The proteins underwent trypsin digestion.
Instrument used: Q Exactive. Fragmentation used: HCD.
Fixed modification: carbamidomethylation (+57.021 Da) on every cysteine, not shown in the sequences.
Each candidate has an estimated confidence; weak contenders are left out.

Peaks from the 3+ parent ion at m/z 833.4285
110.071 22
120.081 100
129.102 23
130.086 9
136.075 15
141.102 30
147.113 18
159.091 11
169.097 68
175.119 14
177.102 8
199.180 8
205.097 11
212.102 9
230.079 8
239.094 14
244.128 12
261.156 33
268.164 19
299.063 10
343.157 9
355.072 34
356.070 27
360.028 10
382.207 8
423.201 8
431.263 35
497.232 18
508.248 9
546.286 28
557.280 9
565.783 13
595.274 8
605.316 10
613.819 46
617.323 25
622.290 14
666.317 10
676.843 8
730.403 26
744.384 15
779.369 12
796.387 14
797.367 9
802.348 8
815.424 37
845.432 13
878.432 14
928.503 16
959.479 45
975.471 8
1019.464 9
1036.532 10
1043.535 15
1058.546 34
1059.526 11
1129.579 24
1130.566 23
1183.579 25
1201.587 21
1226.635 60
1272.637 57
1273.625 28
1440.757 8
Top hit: FGFAIAHALDSAAPAVNDLADGLNK - near certain
Modifications: none | Formula: C112H172N30O35 | Calculated monoisotopic mass: 2497.2601 Da | Mass error: +1.4 ppm | Cleavages seen: 19 of 24 | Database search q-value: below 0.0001 | Neutral mass: 2497.264 Da | Stretches of unproven order: F1-G2, F3-A4, I5-H7, G22-L23
Fragment ions:
110.071,imm. H
120.081,imm. F
129.102,y1-H2O
130.086,y1-NH3
141.102,internal AP-CO
147.113,y1
169.097,internal AP
177.102,a2
205.097,b2
230.079,internal ND
244.128,y2-NH3
261.156,y2
268.164,internal PAV
382.207,internal PAVN
423.201,b4
431.263,y4
497.232,internal PAVND
546.286,y5
565.783,b11^2
605.316,y12-NH3^2
613.819,y12^2
617.323,y6
730.403,y7
744.384,b7
815.424,b8
845.432,y8
928.503,b9
959.479,y9
1043.535,b10
1058.546,y10
1129.579,y11
1130.566,b11
1183.579,b12-H2O
1201.587,b12
1226.635,y12
1272.637,b13